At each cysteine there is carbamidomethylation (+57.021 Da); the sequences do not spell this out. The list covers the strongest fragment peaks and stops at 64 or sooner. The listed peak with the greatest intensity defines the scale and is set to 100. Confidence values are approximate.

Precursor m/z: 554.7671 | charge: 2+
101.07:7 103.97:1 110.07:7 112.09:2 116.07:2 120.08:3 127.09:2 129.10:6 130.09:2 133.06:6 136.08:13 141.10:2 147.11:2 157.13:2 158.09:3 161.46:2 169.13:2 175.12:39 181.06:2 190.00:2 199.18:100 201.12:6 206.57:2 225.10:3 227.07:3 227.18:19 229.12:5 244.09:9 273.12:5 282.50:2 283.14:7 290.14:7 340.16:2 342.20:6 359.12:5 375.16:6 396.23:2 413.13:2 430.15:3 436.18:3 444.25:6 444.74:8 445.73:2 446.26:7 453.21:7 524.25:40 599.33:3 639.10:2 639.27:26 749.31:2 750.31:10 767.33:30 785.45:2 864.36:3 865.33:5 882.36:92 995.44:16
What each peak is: y(1)-H2O = 129.10 | y(1)-NH3 = 130.09 | y(1) = 147.11 | a(2) = 199.18 | internal-ID-CO = 201.12 | b(2) = 227.18 | internal-ID = 229.12 | b(3) = 342.20 | y(6)-H2O++ = 375.16 | y(6)-NH3 = 750.31 | y(6) = 767.33 | y(7)-NH3 = 865.33 | y(7) = 882.36 | y(8) = 995.44
Hits:
- IIDIT(+79.97)NDPK 0.98
Mass error: -1.5 ppm
Order taken from the database: I4-P8

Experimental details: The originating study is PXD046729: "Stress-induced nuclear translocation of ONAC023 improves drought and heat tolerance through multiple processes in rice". The material is from Oryza sativa. Data were collected on LTQ Orbitrap Velos.